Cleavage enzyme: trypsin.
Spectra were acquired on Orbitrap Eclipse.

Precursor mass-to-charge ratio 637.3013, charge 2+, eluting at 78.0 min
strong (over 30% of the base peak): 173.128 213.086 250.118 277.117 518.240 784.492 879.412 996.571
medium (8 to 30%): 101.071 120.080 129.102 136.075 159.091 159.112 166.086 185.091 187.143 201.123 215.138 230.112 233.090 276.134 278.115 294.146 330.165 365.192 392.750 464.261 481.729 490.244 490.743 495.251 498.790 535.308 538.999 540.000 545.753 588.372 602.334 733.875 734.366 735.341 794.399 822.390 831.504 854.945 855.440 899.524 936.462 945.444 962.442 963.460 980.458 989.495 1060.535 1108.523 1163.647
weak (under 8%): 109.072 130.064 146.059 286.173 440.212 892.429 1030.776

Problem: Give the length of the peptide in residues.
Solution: A total of 11 residues.

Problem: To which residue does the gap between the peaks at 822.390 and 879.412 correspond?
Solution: The match is glycine (G): gap 57.022, residue mass 57.021.

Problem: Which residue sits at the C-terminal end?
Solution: Residue: phenylalanine (F).

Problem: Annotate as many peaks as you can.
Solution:
166.086  y(1) +F
294.146  y(2) +Q
365.192  b(3) +LNH
464.261  b(4) +V
822.390  b(7) +GDW
879.412  b(8) +G
440.212  b(8)++
980.458  b(9) +T
1108.523  b(10) +Q
276.134  y(2)-H2O
277.117  y(2)-NH3
962.442  b(9)-H2O
481.729  b(9)-H2O++
545.753  b(10)-H2O++
794.399  a(7)
101.071  imm Q
120.080  imm F
159.091  imm W

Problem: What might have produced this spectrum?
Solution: LNHVGDWGTQF 99%

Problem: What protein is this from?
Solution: Arginine--tRNA ligase, cytoplasmic (RARS1, P54136), residues 235 to 245.

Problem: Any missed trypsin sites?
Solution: Count: 0.

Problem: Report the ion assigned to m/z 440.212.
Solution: It is b(8)++ at m/z 440.212: the first 8 residues (LNHVGDWG), charge 2+.

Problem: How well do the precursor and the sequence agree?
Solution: The calculated m/z is 637.3016, so the error is -0.5 ppm.